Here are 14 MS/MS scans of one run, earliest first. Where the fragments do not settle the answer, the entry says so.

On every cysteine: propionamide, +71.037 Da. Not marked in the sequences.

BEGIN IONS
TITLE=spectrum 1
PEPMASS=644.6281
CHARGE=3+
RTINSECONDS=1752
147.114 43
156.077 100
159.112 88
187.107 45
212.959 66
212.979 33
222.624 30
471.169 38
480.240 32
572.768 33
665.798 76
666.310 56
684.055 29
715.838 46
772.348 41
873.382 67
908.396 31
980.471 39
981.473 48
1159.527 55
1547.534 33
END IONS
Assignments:
* 156.077 = y1
* 159.112 = a2
* 187.107 = b2
* 572.768 = y10++
* 665.798 = y12++
* 772.348 = y14++
* 873.382 = y16++
* 908.396 = y17-NH3++
Best hit: VSSDNVADLHDKYSGSTH - 0.90
Chemical formula: C80H122N24O32; Theoretical neutral mass: 1930.8657 Da; Bonds covered: 5 of 17; Order not fixed by the main ion series: V1-S2, S3-D4, N5-V6, A7-D8, L9-T17

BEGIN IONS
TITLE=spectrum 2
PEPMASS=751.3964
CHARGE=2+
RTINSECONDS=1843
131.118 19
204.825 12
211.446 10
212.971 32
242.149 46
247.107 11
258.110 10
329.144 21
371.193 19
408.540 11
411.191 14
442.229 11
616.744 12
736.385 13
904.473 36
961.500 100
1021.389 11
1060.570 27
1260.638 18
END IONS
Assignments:
* 242.149 = b2
* 258.110 = internal-QE
* 329.144 = internal-QEA
* 371.193 = b3
* 442.229 = b4
* 736.385 = y8
* 904.473 = y10
* 961.500 = y11
* 1060.570 = y12
* 1260.638 = y14
Best hit: LQEAVGPAAASTATSK - 0.90
Chemical formula: C63H108N18O24; Theoretical neutral mass: 1500.7784 Da; Bonds covered: 6 of 15; Order not fixed by the main ion series: L1-Q2, P7-A8, A9-K16

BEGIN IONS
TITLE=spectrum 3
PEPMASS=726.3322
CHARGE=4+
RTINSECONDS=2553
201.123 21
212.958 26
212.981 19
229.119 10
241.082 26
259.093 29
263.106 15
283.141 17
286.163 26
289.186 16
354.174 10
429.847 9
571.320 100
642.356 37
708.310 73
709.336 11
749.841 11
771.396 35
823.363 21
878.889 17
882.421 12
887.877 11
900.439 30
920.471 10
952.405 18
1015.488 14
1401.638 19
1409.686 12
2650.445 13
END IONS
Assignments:
* 201.123 = b2
* 229.119 = internal-EV
* 241.082 = internal-EE-H2O
* 259.093 = internal-EE
* 283.141 = internal-PGQ
* 286.163 = y6++
* 289.186 = y3
* 354.174 = internal-APGQ
* 571.320 = y6
* 642.356 = y7
* 749.841 = b13-H2O++
* 771.396 = y8
* 823.363 = b14++
* 882.421 = y9-H2O
* 887.877 = b15++
* 900.439 = y9
* 952.405 = b16++
* 1401.638 = b12
Best hit: VTEGTIREEQEEDEEEVEEAPGQAAK - 0.90
Chemical formula: C118H188N32O53; Theoretical neutral mass: 2901.2999 Da; Bonds covered: 10 of 25; Order not fixed by the main ion series: V1-T2, E3-E12, D13-E14, P21-Q23, A24-K26

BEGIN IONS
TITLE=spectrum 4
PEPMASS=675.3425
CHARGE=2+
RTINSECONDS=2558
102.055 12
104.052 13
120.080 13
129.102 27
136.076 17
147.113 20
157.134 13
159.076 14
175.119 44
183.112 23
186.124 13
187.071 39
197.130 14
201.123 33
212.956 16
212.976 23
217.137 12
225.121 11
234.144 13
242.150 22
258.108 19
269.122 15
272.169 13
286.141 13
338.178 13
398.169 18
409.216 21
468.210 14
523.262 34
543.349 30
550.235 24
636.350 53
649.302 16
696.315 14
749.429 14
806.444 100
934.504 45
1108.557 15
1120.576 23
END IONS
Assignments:
* 102.055 = imm E
* 136.076 = imm Y
* 159.076 = internal-GT
* 175.119 = y1
* 187.071 = internal-GE
* 258.108 = internal-EQ
* 269.122 = b4-H2O
* 338.178 = y2
* 398.169 = b5-H2O
* 409.216 = y3
* 523.262 = y4
* 636.350 = y5
* 749.429 = y6
* 806.444 = y7
* 934.504 = y8
* 1120.576 = y10
Best hit: AGTGEQGLLNAYR - 0.99
Chemical formula: C57H92N18O20; Theoretical neutral mass: 1348.6735 Da; Bonds covered: 9 of 12; Order not fixed by the main ion series: A1-T3, G4-E5

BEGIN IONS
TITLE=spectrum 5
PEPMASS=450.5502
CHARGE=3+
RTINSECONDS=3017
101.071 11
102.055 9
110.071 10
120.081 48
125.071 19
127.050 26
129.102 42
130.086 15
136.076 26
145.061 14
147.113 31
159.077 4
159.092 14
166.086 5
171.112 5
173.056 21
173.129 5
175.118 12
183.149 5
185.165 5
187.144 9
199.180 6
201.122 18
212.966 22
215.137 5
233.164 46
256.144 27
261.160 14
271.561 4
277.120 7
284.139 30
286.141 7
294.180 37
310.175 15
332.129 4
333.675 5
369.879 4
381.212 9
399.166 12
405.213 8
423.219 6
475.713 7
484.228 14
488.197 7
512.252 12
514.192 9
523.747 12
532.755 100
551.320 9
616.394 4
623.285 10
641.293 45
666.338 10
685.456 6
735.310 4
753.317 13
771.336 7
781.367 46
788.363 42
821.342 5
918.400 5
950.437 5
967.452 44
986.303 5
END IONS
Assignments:
* 102.055 = imm E
* 120.081 = imm F
* 129.102 = y1-H2O
* 130.086 = y1-NH3
* 145.061 = a2
* 147.113 = y1
* 159.092 = imm W
* 173.056 = b2
* 256.144 = internal-PW-CO
* 277.120 = internal-EF
* 284.139 = internal-PW
* 286.141 = b3
* 294.180 = y2
* 333.675 = y5++
* 399.166 = internal-PWD
* 405.213 = y3-H2O
* 423.219 = y3
* 475.713 = y7-NH3++
* 484.228 = y7++
* 488.197 = internal-DDKE
* 514.192 = internal-PWDD
* 523.747 = y8-H2O++
* 532.755 = y8++
* 551.320 = y4
* 666.338 = y5
* 781.367 = y6
* 950.437 = y7-NH3
* 967.452 = y7
Best hit: GDIPWDDKEFK - 0.99
Chemical formula: C62H88N14O20; Theoretical neutral mass: 1348.6299 Da; Bonds covered: 9 of 10; Order not fixed by the main ion series: G1-D2
Another precursor seems to contribute: LFEMAYK [z=2] - b2 261.160, y2 310.175, y3 381.212, y4 512.252, y5 641.293, y6 788.363

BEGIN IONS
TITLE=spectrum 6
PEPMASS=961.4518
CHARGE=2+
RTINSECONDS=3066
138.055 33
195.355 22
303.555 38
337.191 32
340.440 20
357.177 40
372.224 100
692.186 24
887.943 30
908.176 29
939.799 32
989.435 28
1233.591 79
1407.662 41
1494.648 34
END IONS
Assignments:
* 357.177 = b3
* 372.224 = y3
* 1233.591 = y10
* 1407.662 = y12
Best hit: LDQASSSPFSCNLEPQK - 0.90
Chemical formula: C81H128N22O30S; Theoretical neutral mass: 1920.8887 Da; Bonds covered: 4 of 16; Order not fixed by the main ion series: L1-Q3, A4-S5, P8-E14, P15-K17

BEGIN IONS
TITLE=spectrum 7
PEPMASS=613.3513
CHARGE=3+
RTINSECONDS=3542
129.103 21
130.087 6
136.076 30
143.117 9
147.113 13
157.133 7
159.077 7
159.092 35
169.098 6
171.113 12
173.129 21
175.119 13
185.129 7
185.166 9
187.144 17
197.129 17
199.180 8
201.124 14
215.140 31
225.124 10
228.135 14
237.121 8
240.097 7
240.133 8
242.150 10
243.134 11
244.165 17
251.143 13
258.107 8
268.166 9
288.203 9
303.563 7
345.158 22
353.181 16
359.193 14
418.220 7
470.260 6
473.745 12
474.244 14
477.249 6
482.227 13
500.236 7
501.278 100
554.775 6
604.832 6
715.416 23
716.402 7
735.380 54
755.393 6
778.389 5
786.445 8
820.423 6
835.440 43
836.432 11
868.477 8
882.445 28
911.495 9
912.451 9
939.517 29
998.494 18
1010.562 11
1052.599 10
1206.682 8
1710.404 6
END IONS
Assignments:
* 143.117 = a2
* 171.113 = b2
* 175.119 = y1
* 240.133 = internal-PAA
* 251.143 = y5++
* 470.260 = b9++
* 501.278 = y5
* 715.416 = y7
* 755.393 = b7
* 786.445 = y8
* 868.477 = b8
* 939.517 = b9
* 1052.599 = b10
* 1206.682 = b12-H2O
Best hit: GLEEKPTIALATIPAASR - 0.90
Chemical formula: C81H140N22O26; Theoretical neutral mass: 1837.0309 Da; Bonds covered: 8 of 17; Order not fixed by the main ion series: G1-L2, E3-T7, T12-I13, P14-S17

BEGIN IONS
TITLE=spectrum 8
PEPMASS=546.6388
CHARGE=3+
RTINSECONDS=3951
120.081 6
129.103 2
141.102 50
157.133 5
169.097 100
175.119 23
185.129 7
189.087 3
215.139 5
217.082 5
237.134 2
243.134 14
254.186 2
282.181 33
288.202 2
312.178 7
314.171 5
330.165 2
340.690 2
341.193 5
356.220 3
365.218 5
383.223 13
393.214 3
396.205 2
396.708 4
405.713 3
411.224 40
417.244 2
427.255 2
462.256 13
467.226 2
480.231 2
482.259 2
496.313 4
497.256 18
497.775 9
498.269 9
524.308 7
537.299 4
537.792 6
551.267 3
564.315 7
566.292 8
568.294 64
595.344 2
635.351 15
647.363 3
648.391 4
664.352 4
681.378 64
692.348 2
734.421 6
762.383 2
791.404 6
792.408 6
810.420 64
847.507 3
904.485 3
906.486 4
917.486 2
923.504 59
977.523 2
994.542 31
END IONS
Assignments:
* 120.081 = imm F
* 175.119 = y1
* 330.165 = b3
* 396.205 = b7++
* 417.244 = y3
* 467.226 = b4
* 564.315 = y4
* 566.292 = b5
* 635.351 = y5
* 734.421 = y6
* 791.404 = b7
* 847.507 = y7
* 904.485 = b8
Best hit: VTEHVPQIVAFIER - 0.90
Chemical formula: C75H120N20O21; Theoretical neutral mass: 1636.8937 Da; Bonds covered: 9 of 13; Order not fixed by the main ion series: V1-E3, P6-Q7, I12-E13

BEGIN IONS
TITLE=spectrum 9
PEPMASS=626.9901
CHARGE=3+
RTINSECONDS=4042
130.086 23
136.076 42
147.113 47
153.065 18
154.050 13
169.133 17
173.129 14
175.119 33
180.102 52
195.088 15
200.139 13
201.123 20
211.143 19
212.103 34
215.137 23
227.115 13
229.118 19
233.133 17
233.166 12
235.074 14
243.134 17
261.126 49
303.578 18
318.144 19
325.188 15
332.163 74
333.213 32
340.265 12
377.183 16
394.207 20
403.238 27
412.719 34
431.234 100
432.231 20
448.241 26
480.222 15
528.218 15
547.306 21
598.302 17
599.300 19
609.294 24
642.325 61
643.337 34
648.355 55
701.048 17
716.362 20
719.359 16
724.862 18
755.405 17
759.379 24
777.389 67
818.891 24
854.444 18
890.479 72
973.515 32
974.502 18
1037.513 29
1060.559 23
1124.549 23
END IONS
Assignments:
* 130.086 = y1-NH3
* 147.113 = y1
* 173.129 = internal-LS-CO
* 201.123 = internal-LS
* 212.103 = internal-PN
* 215.137 = internal-LE-CO
* 233.133 = a2
* 235.074 = internal-SM(+15.99)
* 243.134 = internal-LE
* 261.126 = b2
* 325.188 = internal-PNL
* 332.163 = b3
* 333.213 = y3
* 403.238 = a4
* 431.234 = b4
* 448.241 = y4
* 547.306 = y5
* 642.325 = b6
* 648.355 = y6
* 716.362 = y13-NH3++
* 724.862 = y13++
* 755.405 = b7
* 759.379 = y7-H2O
* 777.389 = y7
* 890.479 = y8
* 973.515 = y9-CH4SO
* 1037.513 = y9
* 1124.549 = y10
Best hit: LM(+15.99)AVPNLSM(+15.99)LETVDSVK - 0.99
Chemical formula: C80H139N19O28S2; Theoretical neutral mass: 1877.9478 Da; Bonds covered: 13 of 16; Order not fixed by the main ion series: L1-M2, P5-N6, S15-V16

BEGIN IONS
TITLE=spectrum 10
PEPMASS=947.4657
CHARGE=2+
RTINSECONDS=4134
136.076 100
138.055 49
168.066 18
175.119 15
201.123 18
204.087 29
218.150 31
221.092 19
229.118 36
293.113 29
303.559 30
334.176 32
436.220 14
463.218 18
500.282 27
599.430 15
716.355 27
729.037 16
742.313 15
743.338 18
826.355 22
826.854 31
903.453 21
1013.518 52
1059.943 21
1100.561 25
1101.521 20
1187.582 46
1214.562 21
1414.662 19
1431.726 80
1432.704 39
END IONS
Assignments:
* 136.076 = imm Y
* 201.123 = y2-NH3
* 218.150 = y2
* 221.092 = internal-GY
* 229.118 = internal-DL
* 293.113 = internal-YE
* 334.176 = b3
* 463.218 = b4
* 716.355 = y13++
* 1013.518 = y9
* 1100.561 = y10
* 1187.582 = y11
* 1414.662 = y13-NH3
* 1431.726 = y13
Best hit: LGYEPFSSPDQDLNLKA - 0.90
Chemical formula: C85H128N20O29; Theoretical neutral mass: 1892.9156 Da; Bonds covered: 6 of 16; Order not fixed by the main ion series: L1-Y3, P5-F6, P9-L15, K16-A17

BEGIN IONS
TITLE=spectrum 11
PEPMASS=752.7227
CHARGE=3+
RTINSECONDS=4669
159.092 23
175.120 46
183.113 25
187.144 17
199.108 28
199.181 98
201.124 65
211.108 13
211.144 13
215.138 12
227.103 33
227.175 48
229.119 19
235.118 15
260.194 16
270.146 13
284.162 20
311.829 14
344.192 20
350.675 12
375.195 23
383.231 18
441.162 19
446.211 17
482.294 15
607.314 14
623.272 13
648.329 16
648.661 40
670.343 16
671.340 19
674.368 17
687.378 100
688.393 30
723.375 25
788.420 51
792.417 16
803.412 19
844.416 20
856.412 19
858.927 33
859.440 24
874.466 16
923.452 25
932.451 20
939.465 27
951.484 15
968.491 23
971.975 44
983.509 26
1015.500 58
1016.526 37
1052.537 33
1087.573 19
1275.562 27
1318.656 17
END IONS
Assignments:
* 199.181 = a2
* 227.175 = b2
* 260.194 = y2
* 344.192 = y6-H2O++
* 687.378 = y6-H2O
* 792.417 = y7
* 858.927 = y15++
* 923.452 = y16++
* 939.465 = y8
* 968.491 = b9
* 971.975 = y17++
* 1015.500 = y18++
* 1052.537 = y9
Best hit: LLSPEVEAEHVLM(+15.99)SPNSFIK - 0.90
Chemical formula: C101H162N24O32S; Theoretical neutral mass: 2255.1508 Da; Bonds covered: 9 of 19; Order not fixed by the main ion series: V6-E9, H10-V11, S14-F18, I19-K20

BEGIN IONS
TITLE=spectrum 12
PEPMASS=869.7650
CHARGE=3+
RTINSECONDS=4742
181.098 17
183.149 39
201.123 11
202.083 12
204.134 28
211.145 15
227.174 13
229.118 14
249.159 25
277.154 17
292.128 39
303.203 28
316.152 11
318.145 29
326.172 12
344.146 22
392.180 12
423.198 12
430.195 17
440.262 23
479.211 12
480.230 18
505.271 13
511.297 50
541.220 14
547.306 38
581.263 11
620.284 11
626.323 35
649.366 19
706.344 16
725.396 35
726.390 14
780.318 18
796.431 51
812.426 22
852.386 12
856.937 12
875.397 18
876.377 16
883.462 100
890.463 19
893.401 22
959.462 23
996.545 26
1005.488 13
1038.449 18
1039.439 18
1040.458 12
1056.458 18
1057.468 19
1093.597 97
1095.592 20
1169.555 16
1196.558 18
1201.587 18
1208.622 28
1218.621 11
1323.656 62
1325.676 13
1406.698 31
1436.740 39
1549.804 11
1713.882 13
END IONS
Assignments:
* 480.230 = b8++
* 649.366 = b6
* 812.426 = b7
* 959.462 = b8
* 1196.558 = y9
* 1201.587 = b10
* 1406.698 = y11
Best hit: HGLEVIYM(+15.99)IEPIDEYCVQQLK - 0.90
Chemical formula: C117H183N27O36S2; Theoretical neutral mass: 2606.2760 Da; Bonds covered: 5 of 20; Order not fixed by the main ion series: H1-I6, I9-E10, P11-I12, D13-K21

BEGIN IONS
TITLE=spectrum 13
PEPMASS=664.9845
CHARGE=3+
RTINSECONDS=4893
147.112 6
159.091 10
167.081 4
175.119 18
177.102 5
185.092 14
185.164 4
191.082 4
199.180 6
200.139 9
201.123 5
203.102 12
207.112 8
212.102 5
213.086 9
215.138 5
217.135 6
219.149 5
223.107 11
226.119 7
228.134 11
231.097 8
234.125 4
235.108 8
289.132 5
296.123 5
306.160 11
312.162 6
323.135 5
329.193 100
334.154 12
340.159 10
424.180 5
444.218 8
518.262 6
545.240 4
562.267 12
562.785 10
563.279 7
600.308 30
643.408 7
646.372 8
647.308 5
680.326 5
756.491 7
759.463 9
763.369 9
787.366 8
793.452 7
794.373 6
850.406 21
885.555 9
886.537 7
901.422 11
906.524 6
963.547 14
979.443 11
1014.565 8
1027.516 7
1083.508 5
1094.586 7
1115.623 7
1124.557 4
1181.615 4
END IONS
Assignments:
* 159.091 = imm W
* 175.119 = y1
* 185.092 = internal-DP-CO
* 200.139 = internal-NL-CO
* 213.086 = internal-DP
* 226.119 = internal-PQ
* 228.134 = internal-NL
* 306.160 = a2
* 312.162 = y3-NH3
* 329.193 = y3
* 334.154 = b2
* 340.159 = internal-PQN
* 444.218 = y4
* 562.267 = b4
* 600.308 = y6
* 763.369 = y7
* 787.366 = b6
* 850.406 = y8
* 901.422 = b7
* 979.443 = y9
Best hit: WFLDPQNLESYGVDPGR - 0.99
Chemical formula: C91H129N23O28; Theoretical neutral mass: 1991.9377 Da; Bonds covered: 11 of 16; Order not fixed by the main ion series: W1-F2, L3-D4, P5-Q6, G12-V13, P15-G16
Another precursor seems to contribute: FSMGFIDSIIAK [z=2] - y1 147.112, b2 235.108, y6 646.372, y7 759.463, y8 906.524, y9 963.547, y10 1094.586, y11 1181.615

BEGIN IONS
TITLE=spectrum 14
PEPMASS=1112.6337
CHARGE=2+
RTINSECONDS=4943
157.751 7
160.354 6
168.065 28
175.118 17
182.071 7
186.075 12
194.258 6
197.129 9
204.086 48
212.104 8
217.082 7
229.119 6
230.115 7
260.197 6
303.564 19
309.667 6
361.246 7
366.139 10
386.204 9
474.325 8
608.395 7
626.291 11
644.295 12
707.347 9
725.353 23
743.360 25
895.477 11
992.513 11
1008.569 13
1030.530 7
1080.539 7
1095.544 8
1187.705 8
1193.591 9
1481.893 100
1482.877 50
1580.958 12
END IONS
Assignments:
* 212.104 = b3-H2O
* 230.115 = b3
* 361.246 = y3
* 386.204 = internal-GTQV
* 474.325 = y4
* 626.291 = b7-H2O
* 644.295 = b7
* 725.353 = b8-H2O
* 743.360 = b8
* 1481.893 = y15
* 1580.958 = y16
Best hit: AASQGTQVPVVTEGVAAALLLTK - 0.60

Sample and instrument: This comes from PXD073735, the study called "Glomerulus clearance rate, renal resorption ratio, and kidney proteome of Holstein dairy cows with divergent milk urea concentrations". Sample species: Bos taurus. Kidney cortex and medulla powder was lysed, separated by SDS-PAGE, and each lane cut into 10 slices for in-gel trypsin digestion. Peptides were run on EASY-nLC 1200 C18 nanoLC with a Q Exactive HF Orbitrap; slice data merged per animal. Cleaved with trypsin. The spectra were recorded on Q Exactive HF.